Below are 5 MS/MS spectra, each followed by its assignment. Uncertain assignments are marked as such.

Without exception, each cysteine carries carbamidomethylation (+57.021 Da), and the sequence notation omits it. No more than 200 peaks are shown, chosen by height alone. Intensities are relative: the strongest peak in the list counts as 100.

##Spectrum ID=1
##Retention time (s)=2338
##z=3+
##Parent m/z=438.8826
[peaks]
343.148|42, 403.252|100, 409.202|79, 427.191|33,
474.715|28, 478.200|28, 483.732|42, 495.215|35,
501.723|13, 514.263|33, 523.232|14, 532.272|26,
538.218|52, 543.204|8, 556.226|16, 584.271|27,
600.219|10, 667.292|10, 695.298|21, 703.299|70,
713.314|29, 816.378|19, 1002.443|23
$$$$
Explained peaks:
343.148: y5-H2O++
427.191: y3+
501.723: y8++
538.218: y4-H2O+
556.226: y4+
703.299: y5+
816.378: y6+
1002.443: y8+
Leading candidate: AQLGEIFELDR plus an aluminium ion in place of three protons (+23.958 Da), site not determined
Confidence in the match: 90%
Taxon: Arabidopsis thaliana

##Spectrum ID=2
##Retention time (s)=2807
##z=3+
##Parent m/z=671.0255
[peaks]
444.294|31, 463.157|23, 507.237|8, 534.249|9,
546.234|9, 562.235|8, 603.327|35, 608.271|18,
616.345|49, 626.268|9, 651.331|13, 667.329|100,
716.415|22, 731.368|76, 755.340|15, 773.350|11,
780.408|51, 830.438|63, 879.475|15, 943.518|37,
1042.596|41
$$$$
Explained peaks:
444.294: y4+
608.271: b5-H2O+
616.345: y6+
731.368: y7+
755.340: b6-H2O+
773.350: b6+
830.438: y8+
943.518: y9+
1042.596: y10+
Leading candidate: TFFETFPVVLVDGDGIVR
Confidence in the match: 90%
Modified residues: none | Taxon: Arabidopsis thaliana

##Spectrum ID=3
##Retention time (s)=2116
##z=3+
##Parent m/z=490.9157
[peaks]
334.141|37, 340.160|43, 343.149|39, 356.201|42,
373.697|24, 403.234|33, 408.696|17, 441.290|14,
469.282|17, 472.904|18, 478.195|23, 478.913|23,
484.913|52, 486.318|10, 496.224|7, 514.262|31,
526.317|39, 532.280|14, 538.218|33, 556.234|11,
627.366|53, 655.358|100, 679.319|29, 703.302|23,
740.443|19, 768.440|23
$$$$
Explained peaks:
343.149: y5-H2O++
356.201: b3+
403.234: y3+
408.696: y6++
469.282: b4+
484.913: precursor-H2O+++
526.317: b5+
538.218: y4-H2O+
556.234: y4+
655.358: b6+
703.302: y5+
740.443: a7+
768.440: b7+
Leading candidate: RAQLGEIFELDR and an aluminium ion in place of three protons (+23.958 Da), position not fixed by the fragments
Confidence in the match: 90%
Taxon: Arabidopsis thaliana

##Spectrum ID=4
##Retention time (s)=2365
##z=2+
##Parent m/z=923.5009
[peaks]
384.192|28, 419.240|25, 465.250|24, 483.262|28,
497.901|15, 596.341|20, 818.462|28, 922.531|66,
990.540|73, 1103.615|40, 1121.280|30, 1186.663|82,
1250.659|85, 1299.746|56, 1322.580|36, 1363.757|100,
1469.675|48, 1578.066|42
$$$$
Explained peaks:
384.192: b4+
419.240: y3+
465.250: b5-H2O+
483.262: b5+
596.341: b6+
818.462: y8+
990.540: y10+
1103.615: y11+
1186.663: y12-CH4SO+
1250.659: y12+
1299.746: y13-CH4SO+
1363.757: y13+
Leading candidate: PNATVIM(+15.99)LATGTGIAPFR
Confidence in the match: 90%
Modified residues: oxidation on M7

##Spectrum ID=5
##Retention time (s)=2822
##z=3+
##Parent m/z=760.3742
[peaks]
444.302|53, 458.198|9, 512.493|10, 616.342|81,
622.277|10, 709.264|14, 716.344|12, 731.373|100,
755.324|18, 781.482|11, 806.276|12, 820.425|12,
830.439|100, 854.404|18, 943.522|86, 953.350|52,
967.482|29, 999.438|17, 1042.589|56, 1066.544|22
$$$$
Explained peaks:
444.302: y4+
616.342: y6+
622.277: b5-H2O+
731.373: y7+
820.425: y15++
830.439: y8+
943.522: y9+
967.482: y17++
1042.589: y10+
1066.544: y19++
Leading candidate: M(+15.99)PTFFETFPVVLVDGDGIVR plus an aluminium ion in place of three protons (+23.958 Da), site not determined
Confidence in the match: 35%

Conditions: The specimen is from Arabidopsis thaliana. Enzyme: trypsin. Instrument for these spectra: Q Exactive.